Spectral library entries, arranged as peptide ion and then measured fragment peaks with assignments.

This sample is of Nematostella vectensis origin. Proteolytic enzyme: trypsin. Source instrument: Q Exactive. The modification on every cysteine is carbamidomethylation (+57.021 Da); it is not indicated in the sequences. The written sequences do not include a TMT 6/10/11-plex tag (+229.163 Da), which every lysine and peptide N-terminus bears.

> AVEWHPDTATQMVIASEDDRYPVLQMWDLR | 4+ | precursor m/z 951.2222
mz=110.071 i=713 ion=immonium H
mz=159.091 i=107 ion=immonium W
mz=175.118 i=205 ion=y(1)
mz=185.091 i=40 ion=int(PD-CO)
mz=213.086 i=152 ion=int(PD)
mz=222.102 i=103
mz=230.112 i=46 ion=int(TQ)
mz=230.169 i=87 ion=tag ion
mz=234.102 i=46
mz=271.175 i=51 ion=y(2)-NH3
mz=288.202 i=999 ion=y(2)
mz=296.123 i=81 ion=int(PDT-H2O)
mz=301.206 i=84 ion=b(1)
mz=314.133 i=117 ion=int(PDT)
mz=324.144 i=54 ion=int(WH)
mz=367.160 i=45
mz=376.274 i=38
mz=385.170 i=55 ion=int(PDTA)
mz=400.274 i=98 ion=b(2)
mz=468.207 i=45
mz=501.322 i=49 ion=a(3)
mz=529.317 i=516 ion=b(3)
mz=546.343 i=37
mz=603.365 i=40
mz=614.275 i=36 ion=int(PDTATQ)
mz=687.400 i=114 ion=a(4)
mz=715.395 i=440 ion=b(4)
mz=779.438 i=40
mz=807.432 i=67
mz=824.459 i=446 ion=a(5)
mz=852.453 i=497 ion=b(5)
mz=1064.533 i=170 ion=b(7)
mz=1147.569 i=97 ion=b(8)-H2O
mz=1157.611 i=76 ion=y(9)
mz=1165.580 i=62 ion=b(8)
mz=1218.605 i=71 ion=b(9)-H2O
mz=1233.099 i=37 ion=y(20)^2
mz=1236.616 i=63 ion=b(9)
mz=1283.622 i=54 ion=y(21)^2
mz=1304.603 i=39
mz=1319.653 i=136 ion=b(10)-H2O
mz=1337.670 i=52 ion=b(10)
mz=1354.692 i=38
mz=1369.663 i=35 ion=y(23)^2
mz=1447.707 i=86 ion=b(11)-H2O
mz=1465.722 i=122 ion=b(11)
mz=1475.706 i=59 ion=y(25)^2
mz=1476.772 i=140 ion=y(11)
mz=1591.799 i=158 ion=y(12)
mz=1596.761 i=94 ion=b(12)
mz=1695.821 i=65 ion=b(13)
mz=1922.898 i=35 ion=y(15)
mz=1993.934 i=70 ion=y(16)
mz=2107.019 i=102 ion=y(17)
mz=2206.089 i=86 ion=y(18)
mz=2337.129 i=83 ion=y(19)
mz=2448.167 i=37 ion=y(20)-NH3
mz=2466.190 i=107
mz=2567.239 i=161
mz=2638.273 i=67
mz=2739.321 i=114
mz=2854.345 i=63
mz=2933.385 i=39 ion=y(25)-NH3
mz=2951.399 i=212
Posterior probability: 0.99

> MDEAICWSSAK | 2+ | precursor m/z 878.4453
mz=100.103 i=45
mz=101.071 i=44
mz=110.071 i=177
mz=120.081 i=52
mz=133.043 i=74 ion=immonium C(cam)
mz=136.075 i=159
mz=138.055 i=116
mz=140.047 i=536
mz=150.055 i=58
mz=158.135 i=94
mz=159.091 i=37 ion=immonium W
mz=164.046 i=75
mz=168.065 i=162
mz=175.118 i=80
mz=176.159 i=181
mz=182.057 i=61
mz=186.075 i=45
mz=188.159 i=113
mz=204.086 i=54
mz=230.169 i=999 ion=tag ion
mz=248.180 i=300
mz=266.078 i=73
mz=284.088 i=46
mz=289.094 i=47
mz=307.104 i=147
mz=325.115 i=84
mz=333.215 i=83 ion=a(1)
mz=343.253 i=55
mz=351.198 i=40
mz=355.193 i=83
mz=361.210 i=133 ion=b(1)
mz=369.209 i=95
mz=376.275 i=400 ion=y(1)
mz=430.285 i=46 ion=y(2)-NH3
mz=447.311 i=121 ion=y(2)
mz=473.327 i=195
mz=476.236 i=407 ion=b(2)
mz=534.344 i=160 ion=y(3)
mz=577.284 i=91 ion=a(3)
mz=605.278 i=276 ion=b(3)
mz=621.375 i=240 ion=y(4)
mz=648.320 i=81 ion=a(4)
mz=676.315 i=409 ion=b(4)
mz=761.404 i=78 ion=a(5)
mz=789.397 i=240 ion=b(5)
mz=807.455 i=153 ion=y(5)
mz=858.416 i=61
mz=869.434 i=90 ion=precursor-H2O^2
mz=921.434 i=51 ion=a(6)
mz=949.427 i=175 ion=b(6)
mz=967.484 i=287 ion=y(6)
mz=1080.566 i=117 ion=y(7)
mz=1107.509 i=41 ion=a(7)
mz=1135.510 i=50 ion=b(7)
mz=1151.602 i=95 ion=y(8)
mz=1222.537 i=60 ion=b(8)
mz=1280.645 i=104 ion=y(9)
mz=1291.563 i=50 ion=b(9)-H2O
mz=1309.571 i=37 ion=b(9)
mz=1395.676 i=79 ion=y(10)
mz=1526.711 i=62
mz=1580.726 i=70
mz=1597.751 i=145
mz=1598.748 i=430
Posterior probability: 0.99

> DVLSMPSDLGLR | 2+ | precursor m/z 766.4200
mz=101.071 i=86
mz=102.055 i=99
mz=104.053 i=72 ion=immonium M
mz=110.071 i=564
mz=112.087 i=132 ion=immonium R-NH3
mz=120.080 i=259
mz=136.075 i=222
mz=140.046 i=147
mz=143.118 i=77
mz=157.108 i=59 ion=y(1)-H2O
mz=158.092 i=225 ion=y(1)-NH3
mz=171.112 i=59
mz=175.118 i=634 ion=y(1)
mz=176.159 i=171
mz=186.087 i=95
mz=188.159 i=111
mz=201.122 i=62
mz=211.143 i=58
mz=230.169 i=999 ion=tag ion
mz=248.180 i=144
mz=263.138 i=119
mz=273.211 i=79
mz=282.107 i=66 ion=int(PSD-H2O)
mz=300.118 i=150 ion=int(PSD)
mz=315.258 i=61
mz=328.196 i=100 ion=y(3)-NH3
mz=342.686 i=80
mz=343.253 i=70
mz=345.196 i=616 ion=b(1)
mz=355.193 i=57
mz=376.273 i=295
mz=416.269 i=153 ion=a(2)
mz=444.264 i=357 ion=b(2)
mz=458.307 i=776 ion=y(4)
mz=466.267 i=128
mz=470.225 i=59 ion=int(PSDLG)
mz=489.356 i=62
mz=490.806 i=58
mz=557.348 i=210 ion=b(3)
mz=571.849 i=65
mz=608.338 i=79
mz=626.369 i=95 ion=b(4)-H2O
mz=644.380 i=279 ion=b(4)
mz=674.389 i=57
mz=691.393 i=125
mz=745.416 i=91
mz=745.752 i=87
mz=775.418 i=181 ion=b(5)
mz=814.458 i=60
mz=859.483 i=185
mz=888.453 i=75 ion=y(8)
mz=930.518 i=97
mz=975.487 i=96 ion=y(9)
mz=1029.580 i=79
mz=1074.522 i=150 ion=b(8)
mz=1088.572 i=62 ion=y(10)
mz=1089.575 i=183
mz=1187.640 i=61
mz=1188.639 i=202
mz=1245.633 i=69
mz=1303.667 i=122
mz=1357.674 i=101
mz=1374.703 i=345
mz=1513.814 i=176
Posterior probability: 0.99